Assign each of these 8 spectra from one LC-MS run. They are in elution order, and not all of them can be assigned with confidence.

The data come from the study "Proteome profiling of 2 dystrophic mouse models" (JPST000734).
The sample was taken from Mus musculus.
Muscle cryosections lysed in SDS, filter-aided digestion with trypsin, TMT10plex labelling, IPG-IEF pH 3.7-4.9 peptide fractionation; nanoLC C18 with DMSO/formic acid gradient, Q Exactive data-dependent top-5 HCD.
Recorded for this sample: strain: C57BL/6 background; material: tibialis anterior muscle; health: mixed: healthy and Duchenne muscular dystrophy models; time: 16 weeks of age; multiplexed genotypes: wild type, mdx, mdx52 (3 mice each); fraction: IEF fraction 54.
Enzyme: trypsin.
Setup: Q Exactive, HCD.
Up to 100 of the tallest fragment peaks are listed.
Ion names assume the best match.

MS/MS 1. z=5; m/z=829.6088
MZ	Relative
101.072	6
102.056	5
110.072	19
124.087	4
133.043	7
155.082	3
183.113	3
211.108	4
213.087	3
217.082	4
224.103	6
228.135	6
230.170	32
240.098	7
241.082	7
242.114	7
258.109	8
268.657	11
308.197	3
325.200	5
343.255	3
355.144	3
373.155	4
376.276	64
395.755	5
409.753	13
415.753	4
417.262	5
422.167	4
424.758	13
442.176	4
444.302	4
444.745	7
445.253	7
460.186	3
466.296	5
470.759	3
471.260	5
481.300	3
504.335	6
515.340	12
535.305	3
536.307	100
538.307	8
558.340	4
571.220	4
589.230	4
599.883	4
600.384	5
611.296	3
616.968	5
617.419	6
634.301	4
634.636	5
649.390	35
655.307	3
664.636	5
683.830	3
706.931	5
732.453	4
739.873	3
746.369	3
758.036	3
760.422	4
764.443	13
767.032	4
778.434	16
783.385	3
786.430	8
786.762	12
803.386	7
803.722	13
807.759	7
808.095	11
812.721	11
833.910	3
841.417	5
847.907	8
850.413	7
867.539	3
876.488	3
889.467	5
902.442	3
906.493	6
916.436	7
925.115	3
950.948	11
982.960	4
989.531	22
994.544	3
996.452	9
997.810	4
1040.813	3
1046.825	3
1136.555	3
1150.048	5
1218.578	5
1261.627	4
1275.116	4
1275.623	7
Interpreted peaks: {"y1 +K(+229.16)": 376.276, "y2 +C(+57.02)": 536.307, "y2 2+": 268.657, "y3 +L": 649.390, "y3 2+": 325.200, "y4 +E": 778.434, "y5 +Q": 906.493, "b9 2+": 739.873, "b10 2+ +S": 783.385, "b11 2+ +E": 847.907, "b12 2+ +H": 916.436, "b12 3+": 611.296, "b13 2+ +C(+57.02)": 996.452, "b13 3+": 664.636, "b16 2+ +PPL": 1150.048, "b16 3+": 767.032, "b17 2+ +H": 1218.578, "b17 3+": 812.721, "b18 2+ +I": 1275.116, "b18 3+": 850.413, "y4-H2O": 760.422, "y5-NH3": 889.467, "y5-H2O 2+": 444.745, "int PG": 155.082, "int ES": 217.082, "int PGS-H2O": 224.103, "int VQ": 228.135, "int QE-H2O": 240.098, "int PGS": 242.114, "int QE": 258.109, "int PPL": 308.197, "int C(+57.02)PP": 355.144, "int PGSM": 373.155, "int PPLH": 445.253, "int PGSMS": 460.186, "int PPLHI": 558.340, "int PGSMSE": 589.230, "Q immonium": 101.072, "E immonium": 102.056, "H immonium": 110.072, "C(cam) immonium": 133.043, "intact tag": 230.170, "b18 2+ iso1": 1275.623}
Likeliest peptide: (+229.16)-RESEK(+100.02)ENYLSEHC(+57.02)PPLHIPGSMSEVQELC(+57.02)K(+229.16) isolated at M+2
Probability: 40%
Next best: something unlisted (60%)
Neutral mass: 4143.008 Da (M+2 peak)

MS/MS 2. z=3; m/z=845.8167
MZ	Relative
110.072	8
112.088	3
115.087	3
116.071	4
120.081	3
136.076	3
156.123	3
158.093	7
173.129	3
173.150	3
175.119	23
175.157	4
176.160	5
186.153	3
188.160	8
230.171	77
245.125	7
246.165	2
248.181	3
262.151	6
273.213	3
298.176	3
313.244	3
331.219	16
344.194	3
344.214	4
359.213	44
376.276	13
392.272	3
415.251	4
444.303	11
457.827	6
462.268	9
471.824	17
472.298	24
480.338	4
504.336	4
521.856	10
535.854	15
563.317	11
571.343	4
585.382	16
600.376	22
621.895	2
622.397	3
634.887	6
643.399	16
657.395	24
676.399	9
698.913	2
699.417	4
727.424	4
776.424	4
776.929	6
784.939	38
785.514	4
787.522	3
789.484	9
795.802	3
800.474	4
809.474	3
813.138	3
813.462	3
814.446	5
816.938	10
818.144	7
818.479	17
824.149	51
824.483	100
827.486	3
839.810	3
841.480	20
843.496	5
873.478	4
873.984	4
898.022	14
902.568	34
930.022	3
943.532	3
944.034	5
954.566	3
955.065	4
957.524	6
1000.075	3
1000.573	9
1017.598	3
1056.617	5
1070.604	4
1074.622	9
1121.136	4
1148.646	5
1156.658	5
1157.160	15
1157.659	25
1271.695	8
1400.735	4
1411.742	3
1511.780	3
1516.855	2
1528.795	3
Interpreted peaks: {"y1 +R": 175.119, "y2 +S": 262.151, "y4 +TV": 462.268, "y5 +T": 563.317, "y6 +L": 676.399, "y7 +L": 789.484, "y8 +L": 902.568, "y9 +D": 1017.598, "y10 +G": 1074.622, "b1 +(+229.16)-E": 359.213, "b2 +I": 472.298, "b3 +L": 585.382, "b4 2+ +K(+229.16)": 471.824, "b5 2+ +Q": 535.854, "b6 2+ +E": 600.376, "b7 2+ +N": 657.395, "b10 2+ +M(+15.99)GD": 816.938, "b11 2+ +L": 873.478, "b12 2+ +L": 930.022, "y1-NH3": 158.093, "y2-NH3": 245.125, "y3-NH3": 344.194, "y9-NH3": 1000.573, "y11-CH4SO": 1157.659, "y12-CH4SO": 1271.695, "y13-CH4SO": 1400.735, "y14-CH4SO": 1528.795, "a1": 331.219, "a2": 444.303, "precursor-CH4SO 3+": 824.149, "precursor-NH3 3+": 839.810, "R-NH3 immonium": 112.088, "intact tag": 230.171, "precursor-CH4SO 3+ iso1": 824.483, "b11 2+ iso1": 873.984}
Likeliest peptide: (+229.16)-EILK(+229.16)QENM(+15.99)GDLLLTTVSR isolated at M+1
Probability: 99%
Next best: none in contention
Formula: C104[13C]8H194N26[15N]2O35S | Calculated mass: 2533.4191 Da | Bonds covered: 16 of 17 | Protein's organism: Mus musculus | Neutral mass: 2534.428 Da (M+1 peak)

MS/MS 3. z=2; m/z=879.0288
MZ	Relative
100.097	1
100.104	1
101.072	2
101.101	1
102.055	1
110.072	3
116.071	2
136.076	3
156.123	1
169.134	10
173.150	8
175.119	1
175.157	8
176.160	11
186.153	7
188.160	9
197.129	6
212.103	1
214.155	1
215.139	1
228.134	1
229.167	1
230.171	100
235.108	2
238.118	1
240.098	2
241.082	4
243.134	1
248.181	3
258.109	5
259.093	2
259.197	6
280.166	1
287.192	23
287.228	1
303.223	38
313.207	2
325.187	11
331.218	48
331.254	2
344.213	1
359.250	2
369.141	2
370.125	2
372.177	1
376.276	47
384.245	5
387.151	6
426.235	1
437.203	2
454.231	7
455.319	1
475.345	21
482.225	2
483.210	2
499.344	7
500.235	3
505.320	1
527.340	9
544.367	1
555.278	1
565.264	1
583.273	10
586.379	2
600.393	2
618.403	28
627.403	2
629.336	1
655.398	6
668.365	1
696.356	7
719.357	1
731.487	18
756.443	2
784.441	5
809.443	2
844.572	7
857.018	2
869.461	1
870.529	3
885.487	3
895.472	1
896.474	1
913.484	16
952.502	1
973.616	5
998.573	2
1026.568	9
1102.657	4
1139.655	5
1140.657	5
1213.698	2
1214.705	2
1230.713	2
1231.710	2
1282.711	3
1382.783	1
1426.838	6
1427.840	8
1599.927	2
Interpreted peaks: {"y1 +K(+229.16)": 376.276, "y2 +V": 475.345, "y3 +E(+14.02)": 618.403, "y4 +I": 731.487, "y5 +I": 844.572, "y6 +E": 973.616, "y7 +E": 1102.657, "y8 +Q": 1230.713, "y10 +PV": 1426.838, "b1 +(+229.16)-T": 331.218, "b3 +PV": 527.340, "b4 +Q": 655.398, "b5 +E": 784.441, "b6 +E": 913.484, "b7 +I": 1026.568, "b8 +I": 1139.655, "b9 +E(+14.02)": 1282.711, "y1-NH3": 359.250, "y3-H2O": 600.393, "y8-NH3": 1213.698, "b6-H2O": 895.472, "a1": 303.223, "a3": 499.344, "a4": 627.403, "a5": 756.443, "a6": 885.487, "a7": 998.573, "int PV-CO": 169.134, "int PV": 197.129, "int EI-CO": 215.139, "int VQ": 228.134, "int QE-H2O": 240.098, "int EE-H2O": 241.082, "int EI": 243.134, "int QE": 258.109, "int EE": 259.093, "int PVQ": 325.187, "int QEE-H2O": 369.141, "int EEI": 372.177, "int QEE": 387.151, "int PVQE": 454.231, "int QEEI": 500.235, "int PVQEE": 583.273, "int PVQEEI": 696.356, "Q immonium": 101.072, "E immonium": 102.055, "intact tag": 230.171, "b6-H2O iso1": 896.474, "b8 iso1": 1140.657, "y8-NH3 iso1": 1214.705, "y8 iso1": 1231.710, "y10 iso1": 1427.840}
Likeliest peptide: (+229.16)-TPVQEEIIE(+14.02)VK(+229.16)
Probability: 90%
Next best: none in contention
Formula: C74[13C]8H139N15[15N]2O24 | Calculated mass: 1756.0388 Da | Error: +2.4 ppm | Bonds covered: 9 of 10 | Protein's organism: Mus musculus | Neutral mass: 1756.043 Da

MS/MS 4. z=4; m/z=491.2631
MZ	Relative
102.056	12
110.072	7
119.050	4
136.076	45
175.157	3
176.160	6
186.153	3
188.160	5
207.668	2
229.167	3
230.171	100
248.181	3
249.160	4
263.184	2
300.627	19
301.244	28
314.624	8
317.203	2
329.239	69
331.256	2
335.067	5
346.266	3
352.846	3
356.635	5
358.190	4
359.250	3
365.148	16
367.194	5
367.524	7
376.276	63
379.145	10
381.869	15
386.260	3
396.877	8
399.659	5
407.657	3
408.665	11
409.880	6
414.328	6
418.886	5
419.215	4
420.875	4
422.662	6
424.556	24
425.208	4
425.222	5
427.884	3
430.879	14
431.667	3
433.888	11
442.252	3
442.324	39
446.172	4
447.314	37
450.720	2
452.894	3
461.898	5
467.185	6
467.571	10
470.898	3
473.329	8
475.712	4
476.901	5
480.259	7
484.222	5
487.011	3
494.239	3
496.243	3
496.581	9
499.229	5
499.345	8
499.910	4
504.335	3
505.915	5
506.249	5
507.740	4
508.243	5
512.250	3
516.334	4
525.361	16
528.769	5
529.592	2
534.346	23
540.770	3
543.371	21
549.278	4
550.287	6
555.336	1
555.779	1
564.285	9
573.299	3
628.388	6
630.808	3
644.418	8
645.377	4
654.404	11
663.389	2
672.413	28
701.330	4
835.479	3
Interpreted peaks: {"y1 +K(+229.16)": 376.276, "y2 +A": 447.314, "y3 +S": 534.346, "y4 +E(+37.95)": 701.330, "y6 2+ +AQ": 450.720, "y7 2+ +N": 507.740, "y8 2+ +L": 564.285, "b1 +(+229.16)-V": 329.239, "b2 +I": 442.324, "b3 +T": 543.371, "b4 +E": 672.413, "b5 +Y": 835.479, "y1-NH3": 359.250, "y3-H2O": 516.334, "y7-NH3 2+": 499.229, "b3-H2O": 525.361, "b4-H2O": 654.404, "a1": 301.244, "a2": 414.328, "a4": 644.418, "precursor-NH3 4+": 487.011, "E immonium": 102.056, "Y immonium": 136.076, "intact tag": 230.171, "y7 2+ iso1": 508.243}
Likeliest peptide: (+229.16)-VITEYLNAQESAK(+229.16), carrying a calcium ion in place of two protons (+37.947 Da) at an undetermined site
Probability: 90%
Next best: none in contention
Protein's organism: Mus musculus | Neutral mass: 1961.023 Da

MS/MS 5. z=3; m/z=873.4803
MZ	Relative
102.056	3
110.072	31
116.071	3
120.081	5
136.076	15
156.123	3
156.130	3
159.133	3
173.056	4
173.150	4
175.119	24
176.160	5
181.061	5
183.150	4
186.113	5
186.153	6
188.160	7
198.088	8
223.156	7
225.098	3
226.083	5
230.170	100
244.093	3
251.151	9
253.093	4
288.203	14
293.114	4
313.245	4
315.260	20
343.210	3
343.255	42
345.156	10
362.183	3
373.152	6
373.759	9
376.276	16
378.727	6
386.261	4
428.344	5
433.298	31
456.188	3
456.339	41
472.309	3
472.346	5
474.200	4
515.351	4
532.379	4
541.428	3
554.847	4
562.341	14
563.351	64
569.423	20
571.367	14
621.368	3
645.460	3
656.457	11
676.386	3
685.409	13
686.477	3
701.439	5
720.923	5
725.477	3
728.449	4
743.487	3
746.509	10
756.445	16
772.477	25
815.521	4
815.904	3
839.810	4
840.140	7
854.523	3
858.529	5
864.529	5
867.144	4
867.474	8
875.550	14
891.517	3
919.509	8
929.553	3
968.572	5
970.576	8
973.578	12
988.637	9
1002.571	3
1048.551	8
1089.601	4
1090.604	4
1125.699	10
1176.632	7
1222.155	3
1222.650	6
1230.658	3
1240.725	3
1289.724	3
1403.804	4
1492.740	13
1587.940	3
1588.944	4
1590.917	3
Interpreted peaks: {"y1 +R": 175.119, "y2 +K(+229.16)": 532.379, "y3 +L": 645.460, "y4 +T": 746.509, "y4 2+": 373.759, "y5 +E": 875.550, "y6 +L": 988.637, "y7 +H": 1125.699, "y7 2+": 563.351, "y8 +D": 1240.725, "y10 2+ +SL": 720.923, "b1 +(+229.16)-I": 343.255, "b2 +K(+100.02)": 571.367, "b3 +N": 685.409, "b3 2+": 343.210, "b4 +A": 756.445, "b4 2+": 378.727, "b5 +Y": 919.509, "b6 +E": 1048.551, "b10": 1492.740, "b16 2+": 1222.155, "y2-NH3": 515.351, "y5-NH3": 858.529, "a1": 315.260, "a4": 728.449, "a5": 891.517, "precursor-H2O 3+": 867.144, "precursor-NH3 3+": 867.474, "int HL-CO": 223.156, "int DH-CO": 225.098, "int HL": 251.151, "int DH": 253.093, "int YE": 293.114, "int ETLK(+229.16)": 701.439, "E immonium": 102.056, "H immonium": 110.072, "Y immonium": 136.076, "intact tag": 230.170, "b16 2+ iso1": 1222.650}
Likeliest peptide: (+229.16)-IK(+100.02)NAYEESLDHLETLK(+229.16)R isolated at M+1
Probability: 90%
Next best: none in contention
Formula: C110[13C]8H191N27[15N]2O37 | Calculated mass: 2616.4165 Da | Bonds covered: 15 of 16 | Protein's organism: Mus musculus | Neutral mass: 2617.419 Da (M+1 peak)

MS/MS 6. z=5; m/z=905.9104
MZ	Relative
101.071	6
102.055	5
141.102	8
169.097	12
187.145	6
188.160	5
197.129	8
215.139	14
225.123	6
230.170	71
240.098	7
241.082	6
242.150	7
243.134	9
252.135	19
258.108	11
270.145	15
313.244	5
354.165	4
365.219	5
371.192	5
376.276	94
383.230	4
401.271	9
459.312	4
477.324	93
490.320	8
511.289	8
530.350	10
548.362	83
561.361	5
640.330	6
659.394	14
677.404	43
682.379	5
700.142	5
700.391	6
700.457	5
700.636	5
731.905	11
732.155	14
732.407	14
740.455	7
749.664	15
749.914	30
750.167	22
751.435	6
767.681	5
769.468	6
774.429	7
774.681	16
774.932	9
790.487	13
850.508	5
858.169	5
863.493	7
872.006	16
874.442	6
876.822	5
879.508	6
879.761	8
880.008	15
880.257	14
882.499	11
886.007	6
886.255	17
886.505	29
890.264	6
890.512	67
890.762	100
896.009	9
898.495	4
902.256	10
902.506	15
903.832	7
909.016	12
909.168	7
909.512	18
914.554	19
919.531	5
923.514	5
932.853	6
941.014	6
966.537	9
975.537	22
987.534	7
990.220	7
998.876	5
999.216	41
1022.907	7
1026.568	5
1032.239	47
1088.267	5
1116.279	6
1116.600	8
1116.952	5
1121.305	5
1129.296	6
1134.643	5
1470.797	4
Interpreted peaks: {"y1 +K(+229.16)": 376.276, "y2 +T": 477.324, "y3 +A": 548.362, "y4 +E": 677.404, "y5 +L": 790.487, "y6 +E": 919.531, "b10 2+": 751.435, "b18 3+": 909.168, "b19 3+ +A": 932.853, "b20 3+ +Q": 975.537, "b21 3+ +A": 999.216, "b22 3+ +V": 1032.239, "b24 3+ +PA": 1088.267, "y2-H2O": 459.312, "y3-H2O": 530.350, "y4-H2O": 659.394, "y6-NH3": 902.506, "y17-NH3 2+": 1134.643, "int GAE-H2O": 240.098, "int PAT-H2O": 252.135, "int GAE": 258.108, "int PAT": 270.145, "int EQL": 371.192, "int PATL": 383.230, "int PATLQ": 511.289, "int PATLQE": 640.330, "Q immonium": 101.071, "E immonium": 102.055, "intact tag": 230.170}
Likeliest peptide: (+229.16)-STQGAEEVLK(+229.16)THEEQLK(+229.16)EAQAVPATLQELEATK(+229.16) isolated at M+2
Probability: 90%
Next best: none in contention
Formula: C186[13C]16H336N46[15N]4O65 | Calculated mass: 4522.4942 Da | Bonds covered: 13 of 32 | Protein's organism: Mus musculus | Neutral mass: 4524.516 Da (M+2 peak)

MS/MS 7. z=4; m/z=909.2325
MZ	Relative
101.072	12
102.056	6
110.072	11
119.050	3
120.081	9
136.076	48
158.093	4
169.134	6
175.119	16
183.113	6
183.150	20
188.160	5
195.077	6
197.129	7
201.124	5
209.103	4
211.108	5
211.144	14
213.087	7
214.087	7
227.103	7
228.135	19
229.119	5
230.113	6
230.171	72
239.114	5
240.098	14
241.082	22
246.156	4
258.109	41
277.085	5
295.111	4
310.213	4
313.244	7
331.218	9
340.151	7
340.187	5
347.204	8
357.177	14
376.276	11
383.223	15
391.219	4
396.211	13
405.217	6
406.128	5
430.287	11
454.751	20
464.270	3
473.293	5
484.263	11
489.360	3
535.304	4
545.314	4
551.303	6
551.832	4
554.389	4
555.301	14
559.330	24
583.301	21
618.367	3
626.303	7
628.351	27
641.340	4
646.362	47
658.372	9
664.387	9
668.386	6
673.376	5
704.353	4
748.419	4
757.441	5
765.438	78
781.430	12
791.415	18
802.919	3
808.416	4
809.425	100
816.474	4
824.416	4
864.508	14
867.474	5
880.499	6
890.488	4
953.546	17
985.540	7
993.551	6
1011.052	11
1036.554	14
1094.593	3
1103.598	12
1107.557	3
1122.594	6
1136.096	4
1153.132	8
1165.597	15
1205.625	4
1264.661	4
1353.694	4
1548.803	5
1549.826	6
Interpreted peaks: {"y1 +R": 175.119, "y2 +A": 246.156, "y3 +T": 347.204, "y4 +H": 484.263, "y5 +A": 555.301, "y6 +L": 668.386, "y7 +P": 765.438, "y7 2+": 383.223, "y8 +V": 864.508, "y9 +E": 993.551, "y10 +E": 1122.594, "y15 2+": 985.540, "b1 +(+229.16)-T": 331.218, "b2 +V": 430.287, "b3 +E": 559.330, "b4 +S": 646.362, "b5 +Y": 809.425, "b7 +VQ": 1036.554, "b8 +E": 1165.597, "b9 +V": 1264.661, "b12 +VGQ": 1548.803, "b14 2+ +DK(+229.16)": 1011.052, "y1-NH3": 158.093, "y11-CH4SO": 1205.625, "y15-CH4SO 2+": 953.546, "b4-H2O": 628.351, "b5-H2O": 791.415, "b6-H2O": 890.488, "a4": 618.367, "a5": 781.430, "int PV-CO": 169.134, "int PL-CO": 183.150, "int PV": 197.129, "int VE-CO": 201.124, "int AH": 209.103, "int VE-H2O": 211.108, "int PL": 211.144, "int VQ": 228.135, "int VE": 229.119, "int QE-CO": 230.113, "int HT": 239.114, "int QE-H2O": 240.098, "int QE": 258.109, "int M(+15.99)E": 277.085, "int FM(+15.99)": 295.111, "int VPL": 310.213, "int VQE": 357.177, "int M(+15.99)EE": 406.128, "int DK(+229.16)": 473.293, "int K(+229.16)PV": 554.389, "int GQDK(+229.16)": 658.372, "Q immonium": 101.072, "E immonium": 102.056, "H immonium": 110.072, "F immonium": 120.081, "Y immonium": 136.076, "intact tag": 230.171}
Likeliest peptide: (+229.16)-TVESYVQEVVGQDK(+229.16)PVFM(+15.99)EEVPLAHTAR isolated at M+1
Probability: 95%
Next best: none in contention
Formula: C156[13C]8H260N38[15N]2O50S | Calculated mass: 3631.8962 Da | Bonds covered: 21 of 27 | Protein's organism: Mus musculus | Neutral mass: 3632.901 Da (M+1 peak)

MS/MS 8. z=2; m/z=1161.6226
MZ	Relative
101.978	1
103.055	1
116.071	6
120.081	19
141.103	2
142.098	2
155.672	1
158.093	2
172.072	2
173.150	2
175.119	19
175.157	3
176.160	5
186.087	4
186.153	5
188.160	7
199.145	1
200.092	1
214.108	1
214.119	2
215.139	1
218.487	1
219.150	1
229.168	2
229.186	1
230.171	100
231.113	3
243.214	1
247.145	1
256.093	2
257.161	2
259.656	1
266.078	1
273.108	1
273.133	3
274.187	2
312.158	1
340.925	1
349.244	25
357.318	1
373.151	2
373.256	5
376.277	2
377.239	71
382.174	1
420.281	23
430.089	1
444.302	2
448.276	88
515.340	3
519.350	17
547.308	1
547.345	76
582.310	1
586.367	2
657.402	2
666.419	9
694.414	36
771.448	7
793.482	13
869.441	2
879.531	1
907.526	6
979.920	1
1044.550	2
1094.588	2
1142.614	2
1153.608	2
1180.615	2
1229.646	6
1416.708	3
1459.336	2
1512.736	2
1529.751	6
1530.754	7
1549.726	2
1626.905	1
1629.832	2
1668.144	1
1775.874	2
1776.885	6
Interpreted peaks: {"y1 +R": 175.119, "y2 +V": 274.187, "y3 +V": 373.256, "y5 +NV": 586.367, "y6 +A": 657.402, "y7 +N": 771.448, "y10 +VE(+14.02)E": 1142.614, "y11 +S": 1229.646, "y14 +NGE": 1529.751, "b1 +(+229.16)-F": 377.239, "b2 +A": 448.276, "b3 +V": 547.345, "b4 +F": 694.414, "b5 +V": 793.482, "b6 +N": 907.526, "b9 +GES": 1180.615, "y1-NH3": 158.093, "y2-NH3": 257.161, "y14-NH3": 1512.736, "a1": 349.244, "a2": 420.281, "a3": 519.350, "a4": 666.419, "a6": 879.531, "int NG": 172.072, "int NA": 186.087, "int VV": 199.145, "int VN": 214.119, "int VF-CO": 219.150, "int VF": 247.145, "int E(+14.02)E": 273.108, "F immonium": 120.081, "intact tag": 230.171, "y14 iso1": 1530.754}
Likeliest peptide: (+229.16)-FAVFVNGESVE(+14.02)ENANVVVR
Probability: 45%
Next best: (+229.16)-FAVFVNGESVEE(+14.02)NANVVVR (45%)
Protein's organism: Mus musculus | Neutral mass: 2321.231 Da